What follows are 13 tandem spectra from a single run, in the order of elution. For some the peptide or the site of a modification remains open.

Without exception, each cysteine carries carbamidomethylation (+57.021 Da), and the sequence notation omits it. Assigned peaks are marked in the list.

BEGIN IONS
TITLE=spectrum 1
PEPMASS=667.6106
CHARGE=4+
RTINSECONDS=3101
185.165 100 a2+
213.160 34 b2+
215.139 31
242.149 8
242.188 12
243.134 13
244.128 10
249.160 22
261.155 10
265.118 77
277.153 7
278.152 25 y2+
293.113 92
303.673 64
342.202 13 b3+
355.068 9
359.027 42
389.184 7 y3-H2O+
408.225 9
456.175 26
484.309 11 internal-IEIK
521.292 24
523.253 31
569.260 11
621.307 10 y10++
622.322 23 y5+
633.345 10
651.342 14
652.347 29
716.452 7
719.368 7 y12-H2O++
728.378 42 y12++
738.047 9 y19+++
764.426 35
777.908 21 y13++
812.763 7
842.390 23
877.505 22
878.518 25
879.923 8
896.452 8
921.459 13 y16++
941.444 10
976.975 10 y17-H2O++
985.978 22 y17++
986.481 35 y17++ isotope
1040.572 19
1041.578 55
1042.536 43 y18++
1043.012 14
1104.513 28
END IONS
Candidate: VIEIKIEGTEVTLHRPNDSKEMK with an M+1 precursor (confidence 0.99)
Calculated monoisotopic mass: 2665.4109 Da
Intensity explained: 34%
Backbone bonds with an ion: 11 of 22
Protein's organism: Streptococcus mutans

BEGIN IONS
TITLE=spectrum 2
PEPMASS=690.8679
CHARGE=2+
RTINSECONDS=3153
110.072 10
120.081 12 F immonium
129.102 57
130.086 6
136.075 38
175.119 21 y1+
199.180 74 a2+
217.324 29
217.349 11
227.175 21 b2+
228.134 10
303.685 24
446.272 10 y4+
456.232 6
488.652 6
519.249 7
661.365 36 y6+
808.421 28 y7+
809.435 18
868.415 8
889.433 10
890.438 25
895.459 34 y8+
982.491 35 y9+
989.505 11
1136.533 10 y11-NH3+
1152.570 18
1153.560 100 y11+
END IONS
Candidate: ILGNSSFSQTGLR with an M+1 precursor (confidence 0.99)
Calculated monoisotopic mass: 1378.7205 Da
Intensity explained: 56%
Backbone bonds with an ion: 7 of 12
Protein's organism: Streptococcus mutans

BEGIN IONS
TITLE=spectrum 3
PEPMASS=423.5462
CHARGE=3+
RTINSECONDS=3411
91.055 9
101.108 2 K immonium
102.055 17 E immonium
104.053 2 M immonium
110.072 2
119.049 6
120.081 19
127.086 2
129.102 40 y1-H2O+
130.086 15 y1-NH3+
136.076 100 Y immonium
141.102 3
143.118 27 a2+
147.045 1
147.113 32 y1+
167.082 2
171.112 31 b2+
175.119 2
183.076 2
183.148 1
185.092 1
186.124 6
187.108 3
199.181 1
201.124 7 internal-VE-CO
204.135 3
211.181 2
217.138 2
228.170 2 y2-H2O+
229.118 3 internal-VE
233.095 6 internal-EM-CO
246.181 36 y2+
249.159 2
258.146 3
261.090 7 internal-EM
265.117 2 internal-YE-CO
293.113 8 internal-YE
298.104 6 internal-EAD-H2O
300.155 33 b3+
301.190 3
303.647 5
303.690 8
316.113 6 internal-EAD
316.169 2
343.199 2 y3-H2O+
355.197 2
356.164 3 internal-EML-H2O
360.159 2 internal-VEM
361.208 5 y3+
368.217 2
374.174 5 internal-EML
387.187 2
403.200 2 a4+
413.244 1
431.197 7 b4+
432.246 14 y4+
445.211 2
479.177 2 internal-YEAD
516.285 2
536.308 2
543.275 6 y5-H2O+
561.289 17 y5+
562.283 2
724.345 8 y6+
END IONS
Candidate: AVEMLYEADVK with an M+1 precursor (confidence 0.99)
Calculated monoisotopic mass: 1266.6166 Da
Intensity explained: 82%
Backbone bonds with an ion: 9 of 10
Protein's organism: Streptococcus mutans

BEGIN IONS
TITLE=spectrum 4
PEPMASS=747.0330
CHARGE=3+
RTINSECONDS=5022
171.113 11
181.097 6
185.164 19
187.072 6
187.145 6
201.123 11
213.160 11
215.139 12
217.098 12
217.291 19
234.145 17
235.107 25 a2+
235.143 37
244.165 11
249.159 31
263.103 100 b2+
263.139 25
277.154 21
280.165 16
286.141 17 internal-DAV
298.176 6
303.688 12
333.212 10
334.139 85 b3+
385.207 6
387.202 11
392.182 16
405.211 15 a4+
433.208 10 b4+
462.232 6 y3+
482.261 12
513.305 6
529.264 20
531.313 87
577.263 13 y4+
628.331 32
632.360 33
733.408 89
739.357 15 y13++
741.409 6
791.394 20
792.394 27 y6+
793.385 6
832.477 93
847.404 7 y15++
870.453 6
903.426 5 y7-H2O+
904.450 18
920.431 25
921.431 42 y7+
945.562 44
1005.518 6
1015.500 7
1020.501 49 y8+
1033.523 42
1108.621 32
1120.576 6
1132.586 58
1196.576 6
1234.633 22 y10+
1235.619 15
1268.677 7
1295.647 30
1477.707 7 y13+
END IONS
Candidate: FDAVLTDN(deam)GATIVESKDWEK (confidence 0.95)
Calculated monoisotopic mass: 2238.0692 Da
Intensity explained: 30%
Backbone bonds with an ion: 11 of 19
Protein's organism: Streptococcus mutans

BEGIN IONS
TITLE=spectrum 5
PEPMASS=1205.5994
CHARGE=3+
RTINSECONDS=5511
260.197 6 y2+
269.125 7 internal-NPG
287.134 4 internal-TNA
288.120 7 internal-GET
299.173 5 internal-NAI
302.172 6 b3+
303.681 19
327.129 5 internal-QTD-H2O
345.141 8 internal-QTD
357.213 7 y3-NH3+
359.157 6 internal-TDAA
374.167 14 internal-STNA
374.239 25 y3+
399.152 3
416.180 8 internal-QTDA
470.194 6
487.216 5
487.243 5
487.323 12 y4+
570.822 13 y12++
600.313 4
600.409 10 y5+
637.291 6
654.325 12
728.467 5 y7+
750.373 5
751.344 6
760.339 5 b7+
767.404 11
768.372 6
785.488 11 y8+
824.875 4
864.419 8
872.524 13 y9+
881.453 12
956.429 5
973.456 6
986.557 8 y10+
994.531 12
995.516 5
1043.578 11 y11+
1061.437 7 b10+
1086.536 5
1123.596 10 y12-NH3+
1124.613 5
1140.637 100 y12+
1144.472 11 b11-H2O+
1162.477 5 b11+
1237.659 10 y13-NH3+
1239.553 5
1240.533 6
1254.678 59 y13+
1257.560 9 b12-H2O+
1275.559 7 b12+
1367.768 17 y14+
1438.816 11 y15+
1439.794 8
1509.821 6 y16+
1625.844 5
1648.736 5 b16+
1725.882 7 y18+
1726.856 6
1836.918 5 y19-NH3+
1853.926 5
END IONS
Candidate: TVTSQNEN(deam)GETISTNAIQTDAAINPGNSGGALINIK (confidence 0.90)
Calculated monoisotopic mass: 3613.7707 Da
Intensity explained: 71%
Backbone bonds with an ion: 21 of 35
Protein's organism: Streptococcus mutans

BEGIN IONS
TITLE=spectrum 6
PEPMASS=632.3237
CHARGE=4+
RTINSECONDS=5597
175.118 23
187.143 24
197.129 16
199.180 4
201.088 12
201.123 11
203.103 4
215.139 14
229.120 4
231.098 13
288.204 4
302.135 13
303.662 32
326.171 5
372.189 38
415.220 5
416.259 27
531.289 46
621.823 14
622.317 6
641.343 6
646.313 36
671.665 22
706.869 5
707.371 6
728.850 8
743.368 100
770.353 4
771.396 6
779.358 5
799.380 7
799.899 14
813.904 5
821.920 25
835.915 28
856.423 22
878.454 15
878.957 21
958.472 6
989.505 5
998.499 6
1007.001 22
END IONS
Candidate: not identified

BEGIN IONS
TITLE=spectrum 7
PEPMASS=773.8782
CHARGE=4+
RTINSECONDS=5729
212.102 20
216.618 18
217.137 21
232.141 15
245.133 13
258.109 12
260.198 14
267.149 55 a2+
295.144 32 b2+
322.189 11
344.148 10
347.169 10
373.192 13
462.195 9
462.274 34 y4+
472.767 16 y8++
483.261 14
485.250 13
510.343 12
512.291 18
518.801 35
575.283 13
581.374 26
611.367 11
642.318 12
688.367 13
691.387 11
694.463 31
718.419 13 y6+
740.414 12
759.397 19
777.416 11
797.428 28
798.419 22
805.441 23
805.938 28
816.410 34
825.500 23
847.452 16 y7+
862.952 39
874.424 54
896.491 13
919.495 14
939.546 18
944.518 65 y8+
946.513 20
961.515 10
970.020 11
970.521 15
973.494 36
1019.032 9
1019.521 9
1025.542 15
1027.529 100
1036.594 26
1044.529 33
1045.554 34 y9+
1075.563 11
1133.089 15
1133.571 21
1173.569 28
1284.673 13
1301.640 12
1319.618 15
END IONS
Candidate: FFMVDKQGLLFDDM(ox)DDLTPEQKPFAK with an M+1 precursor (confidence 0.40); or FFM(ox)VDKQGLLFDDMDDLTPEQKPFAK with an M+1 precursor (confidence 0.20)
Too few site-determining ions to place the modification firmly.

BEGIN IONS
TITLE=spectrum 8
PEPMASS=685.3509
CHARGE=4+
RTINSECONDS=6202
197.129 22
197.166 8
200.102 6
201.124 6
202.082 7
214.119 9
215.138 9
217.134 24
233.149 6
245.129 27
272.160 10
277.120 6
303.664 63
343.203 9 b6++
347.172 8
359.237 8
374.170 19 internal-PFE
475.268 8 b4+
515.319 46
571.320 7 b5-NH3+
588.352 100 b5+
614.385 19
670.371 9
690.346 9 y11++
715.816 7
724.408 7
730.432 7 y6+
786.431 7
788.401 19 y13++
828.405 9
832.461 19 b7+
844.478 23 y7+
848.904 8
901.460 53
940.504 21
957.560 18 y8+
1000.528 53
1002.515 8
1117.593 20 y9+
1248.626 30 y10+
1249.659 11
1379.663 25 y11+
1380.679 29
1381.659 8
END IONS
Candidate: KQFALPFESNPVMMCINNDLLKK with an M+1 precursor (confidence 0.80); or KQFALPFESN(deam)PVMMCINNDLLKK (confidence 0.15)
The 1 Da shift has two readings: isotope or deamidation.
Protein's organism: Streptococcus mutans

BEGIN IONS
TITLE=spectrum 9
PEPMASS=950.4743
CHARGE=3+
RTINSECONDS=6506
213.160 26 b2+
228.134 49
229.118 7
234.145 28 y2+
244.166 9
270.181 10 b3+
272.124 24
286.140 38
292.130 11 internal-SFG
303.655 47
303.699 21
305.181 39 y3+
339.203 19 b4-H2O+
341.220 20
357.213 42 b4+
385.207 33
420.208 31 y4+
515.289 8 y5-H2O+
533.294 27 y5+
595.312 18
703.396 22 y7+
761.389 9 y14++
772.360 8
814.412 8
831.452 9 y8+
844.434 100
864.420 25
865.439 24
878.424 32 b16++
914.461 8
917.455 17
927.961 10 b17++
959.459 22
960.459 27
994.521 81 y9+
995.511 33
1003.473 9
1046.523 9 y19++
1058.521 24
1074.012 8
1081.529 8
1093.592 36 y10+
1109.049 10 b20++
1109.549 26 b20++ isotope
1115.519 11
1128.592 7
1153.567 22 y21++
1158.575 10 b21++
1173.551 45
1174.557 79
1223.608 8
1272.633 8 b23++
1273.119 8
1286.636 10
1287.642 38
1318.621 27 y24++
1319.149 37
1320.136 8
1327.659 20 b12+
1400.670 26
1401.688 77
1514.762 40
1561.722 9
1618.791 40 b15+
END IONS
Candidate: VLGSWVDLREGDSFGHVYQAVIDASK with an M+1 precursor (confidence 0.99)
Calculated monoisotopic mass: 2847.4192 Da
Intensity explained: 38%
Backbone bonds with an ion: 16 of 25

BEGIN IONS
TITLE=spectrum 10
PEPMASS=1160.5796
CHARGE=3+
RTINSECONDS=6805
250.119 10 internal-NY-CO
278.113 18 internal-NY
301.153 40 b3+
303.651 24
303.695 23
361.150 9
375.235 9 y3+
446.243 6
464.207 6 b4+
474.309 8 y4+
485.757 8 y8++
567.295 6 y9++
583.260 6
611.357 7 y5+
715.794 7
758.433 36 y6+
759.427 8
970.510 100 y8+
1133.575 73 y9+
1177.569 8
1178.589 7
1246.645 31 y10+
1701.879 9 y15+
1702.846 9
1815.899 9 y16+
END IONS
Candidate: SVNYTATQLENTIDLNGNGNLIYPDFHVSIR with an M+1 precursor (confidence 0.60); or SVNYTATQLENTIDLN(deam)GNGNLIYPDFHVSIR (confidence 0.10); or SVNYTATQLENTIDLNGN(deam)GNLIYPDFHVSIR (confidence 0.10)
The 1 Da shift has two readings: isotope or deamidation.
Protein's organism: Streptococcus mutans

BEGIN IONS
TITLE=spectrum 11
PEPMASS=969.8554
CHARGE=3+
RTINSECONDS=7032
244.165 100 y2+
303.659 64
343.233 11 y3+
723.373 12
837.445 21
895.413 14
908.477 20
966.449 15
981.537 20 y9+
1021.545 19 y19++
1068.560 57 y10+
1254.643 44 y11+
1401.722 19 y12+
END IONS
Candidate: LVPPTDNKLAALNSAFWSGGTFIYVPK with an M+1 precursor (confidence 0.85)
Calculated monoisotopic mass: 2905.5378 Da
Intensity explained: 65%
Backbone bonds with an ion: 7 of 26
Protein's organism: Streptococcus mutans

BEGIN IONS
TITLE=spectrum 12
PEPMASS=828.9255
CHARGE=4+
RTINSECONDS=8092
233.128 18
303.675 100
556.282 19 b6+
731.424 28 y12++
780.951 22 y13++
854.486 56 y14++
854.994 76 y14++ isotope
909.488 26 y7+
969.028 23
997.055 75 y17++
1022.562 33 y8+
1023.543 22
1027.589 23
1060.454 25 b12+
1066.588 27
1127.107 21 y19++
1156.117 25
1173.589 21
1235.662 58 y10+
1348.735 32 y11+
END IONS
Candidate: LAGQGEAGFN(deam)GGPYGDLFVIINVLKSDKFER (confidence 0.85)
Calculated monoisotopic mass: 3311.6826 Da
Intensity explained: 65%
Backbone bonds with an ion: 10 of 30
Protein's organism: Streptococcus mutans

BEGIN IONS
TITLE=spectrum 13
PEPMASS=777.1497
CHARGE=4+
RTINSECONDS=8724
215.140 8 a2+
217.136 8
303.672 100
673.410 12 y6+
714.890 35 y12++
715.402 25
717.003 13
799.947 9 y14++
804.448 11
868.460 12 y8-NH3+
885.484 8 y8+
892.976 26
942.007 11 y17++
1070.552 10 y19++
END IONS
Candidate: ELDLFM(ox)ISQEVGQGLPFWLPDGATIRR with an M+1 precursor (confidence 0.30); or ELDLFM(ox)ISQEVGQ(deam)GLPFWLPDGATIRR (confidence 0.25)
The 1 Da shift has two readings: isotope or deamidation.

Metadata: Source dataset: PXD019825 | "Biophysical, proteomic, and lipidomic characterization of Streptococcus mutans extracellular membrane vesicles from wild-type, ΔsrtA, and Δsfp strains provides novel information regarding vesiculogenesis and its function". The sample originates from Streptococcus mutans serotype C. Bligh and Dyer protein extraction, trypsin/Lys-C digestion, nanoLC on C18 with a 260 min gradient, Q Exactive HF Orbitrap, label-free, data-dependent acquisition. Sample details: material: cytoplasmic membrane; medium: Terleckyj defined medium; genotype: wild type. Cleaved with trypsin. Note that the instrument was Q Exactive HF.